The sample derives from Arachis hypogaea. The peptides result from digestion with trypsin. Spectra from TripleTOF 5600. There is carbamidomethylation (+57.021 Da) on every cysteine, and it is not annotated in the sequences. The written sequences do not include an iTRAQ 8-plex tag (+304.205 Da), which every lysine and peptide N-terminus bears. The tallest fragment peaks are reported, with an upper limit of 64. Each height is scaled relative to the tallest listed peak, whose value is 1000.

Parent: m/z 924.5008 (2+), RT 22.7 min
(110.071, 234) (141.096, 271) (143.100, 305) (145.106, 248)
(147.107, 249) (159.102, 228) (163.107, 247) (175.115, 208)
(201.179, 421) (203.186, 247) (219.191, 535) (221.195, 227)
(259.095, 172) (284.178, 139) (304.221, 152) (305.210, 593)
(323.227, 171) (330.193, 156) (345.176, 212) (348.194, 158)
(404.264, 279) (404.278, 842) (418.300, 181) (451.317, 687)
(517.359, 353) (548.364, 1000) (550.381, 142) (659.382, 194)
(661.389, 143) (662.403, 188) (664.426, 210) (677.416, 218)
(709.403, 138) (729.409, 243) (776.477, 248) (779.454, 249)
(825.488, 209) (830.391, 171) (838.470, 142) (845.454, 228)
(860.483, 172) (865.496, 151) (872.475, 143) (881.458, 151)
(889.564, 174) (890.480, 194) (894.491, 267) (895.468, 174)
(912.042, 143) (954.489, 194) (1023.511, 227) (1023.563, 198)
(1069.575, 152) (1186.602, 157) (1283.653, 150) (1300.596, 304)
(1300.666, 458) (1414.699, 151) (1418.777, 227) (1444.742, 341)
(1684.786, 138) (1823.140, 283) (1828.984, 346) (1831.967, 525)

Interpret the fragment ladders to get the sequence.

Since the precursor at m/z 924.5008 has charge 2+, its neutral mass is 1846.987 Da.

y ions, from the C-terminus, starting at water plus a proton (19.018):
y1 451.317: +432.299 = K(+304.21)
y2 548.364: +97.047 = P
y3 662.403: +114.039 = N
Remaining mass between the last y ion and MH+: 1185.59 = an unassigned stretch

b-ion ladder, read starting at the N-terminus, from a single proton (1.007):
b1 404.278: +403.271 = V with the terminal +304.21
b2 517.359: +113.081 = L/I
b3 664.426: +147.067 = F
b4 779.454: +115.028 = D
b5 894.491: +115.037 = D
b7 1186.602: +292.111 = a gap that fits E + Y (order open)
Difference between MH+ less water and the last b ion: 643.38 = an unassigned stretch

Partial sequence: VLFDD[gap 292.111]NPK. Mass does not tell L from I, so L stands for either.

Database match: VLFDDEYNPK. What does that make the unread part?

The gap of 292.111 is EY, calculated 292.106.
The whole peptide comes to 1846.993 Da, against 1846.987 measured.

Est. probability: 0.99
Peak identities: 451.317 is y1 +K; 548.364 is y2 +P; 662.403 is y3 +N; 825.488 is y4 +Y; 1444.742 is y9; 404.278 is b1 +V; 517.359 is b2 +L; 664.426 is b3 +F; 779.454 is b4 +D; 894.491 is b5 +D; 1023.511 is b6 +E; 1186.602 is b7 +Y; 305.210 is whole tag